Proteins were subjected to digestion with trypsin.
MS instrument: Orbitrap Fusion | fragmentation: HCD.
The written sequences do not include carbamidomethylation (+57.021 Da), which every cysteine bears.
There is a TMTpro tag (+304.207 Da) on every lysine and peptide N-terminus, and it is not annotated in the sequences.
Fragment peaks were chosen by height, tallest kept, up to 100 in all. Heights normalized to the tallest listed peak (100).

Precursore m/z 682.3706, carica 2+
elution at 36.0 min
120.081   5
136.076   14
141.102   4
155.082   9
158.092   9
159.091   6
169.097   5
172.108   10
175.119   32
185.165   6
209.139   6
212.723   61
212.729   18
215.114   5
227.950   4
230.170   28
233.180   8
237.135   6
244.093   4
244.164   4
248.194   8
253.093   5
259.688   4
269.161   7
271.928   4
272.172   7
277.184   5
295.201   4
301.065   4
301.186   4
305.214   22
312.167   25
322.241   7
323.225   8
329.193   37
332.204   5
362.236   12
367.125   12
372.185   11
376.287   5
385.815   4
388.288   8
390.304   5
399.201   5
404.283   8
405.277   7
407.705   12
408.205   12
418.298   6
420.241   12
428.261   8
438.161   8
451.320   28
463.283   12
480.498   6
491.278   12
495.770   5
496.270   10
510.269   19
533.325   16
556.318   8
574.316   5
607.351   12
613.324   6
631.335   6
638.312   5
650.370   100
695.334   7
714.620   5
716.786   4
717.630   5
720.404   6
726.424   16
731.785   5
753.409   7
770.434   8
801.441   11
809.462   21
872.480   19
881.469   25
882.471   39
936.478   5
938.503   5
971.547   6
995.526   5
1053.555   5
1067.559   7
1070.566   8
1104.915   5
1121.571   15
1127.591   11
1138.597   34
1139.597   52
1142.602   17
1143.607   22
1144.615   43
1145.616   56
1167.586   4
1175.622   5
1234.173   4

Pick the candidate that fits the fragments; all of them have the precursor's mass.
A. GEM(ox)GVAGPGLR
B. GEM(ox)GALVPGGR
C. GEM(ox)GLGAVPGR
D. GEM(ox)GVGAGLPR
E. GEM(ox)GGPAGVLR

Option C, GEM(ox)GLGAVPGR. The b and y ions that match come to 6 for A, 6 for B, 10 for C, 7 for D and 6 for E.

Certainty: 0.99
Ions assigned: 175.119 [y1], 329.193 [y3], 428.261 [y4], 556.318 [y6], 726.424 [y8], 362.236 [b1], 491.278 [b2], 638.312 [b3], 695.334 [b4], 936.478 [b7], 158.092 [y1-NH3], 215.114 [y2-NH3], 312.167 [y3-NH3], 809.462 [y9-CH4SO], 938.503 [y10-CH4SO], 574.316 [b3-CH4SO], 631.335 [b4-CH4SO], 801.441 [b6-CH4SO], 872.480 [b7-CH4SO], 971.547 [b8-CH4SO], 463.283 [a2], 650.370 [precursor-CH4SO²⁺], 305.214 [cleaved tag]